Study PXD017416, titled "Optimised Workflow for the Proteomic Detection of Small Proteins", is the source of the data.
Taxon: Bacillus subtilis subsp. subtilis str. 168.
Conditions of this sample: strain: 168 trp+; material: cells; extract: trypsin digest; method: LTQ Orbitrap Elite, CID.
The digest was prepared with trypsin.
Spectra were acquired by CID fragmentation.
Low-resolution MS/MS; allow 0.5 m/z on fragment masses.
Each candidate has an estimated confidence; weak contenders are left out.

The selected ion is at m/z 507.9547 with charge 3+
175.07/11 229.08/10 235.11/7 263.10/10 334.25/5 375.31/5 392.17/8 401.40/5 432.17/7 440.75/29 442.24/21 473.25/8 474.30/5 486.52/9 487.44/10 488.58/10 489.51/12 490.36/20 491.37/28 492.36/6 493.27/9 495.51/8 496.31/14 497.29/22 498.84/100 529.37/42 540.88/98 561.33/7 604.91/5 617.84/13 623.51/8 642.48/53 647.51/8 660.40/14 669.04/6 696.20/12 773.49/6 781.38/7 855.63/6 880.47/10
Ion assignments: {"175.07": "y1 +R", "401.40": "y3 +LL", "529.37": "y4 +Q", "642.48": "y5 +L", "855.63": "y7 +NV", "540.88": "y9++ +PQ", "604.91": "y10++ +Q", "669.04": "y11++ +Q", "442.24": "b4", "334.25": "b6++ +PQ", "781.38": "b7 +N", "880.47": "b8 +V", "440.75": "b8++", "497.29": "b9++ +L", "561.33": "b10++ +Q", "617.84": "b11++ +L"}
ID: ANQQPQNVLQLLR
Chance of being right: 99%
Mods: none
Monoisotopic mass: 1520.8423 Da
Precursor error: -0.0 ppm
Intensity explained: 51%
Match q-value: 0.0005
Specificity: one end was not made by the enzyme
Residues the ladder does not order: A1-N2, P5-Q6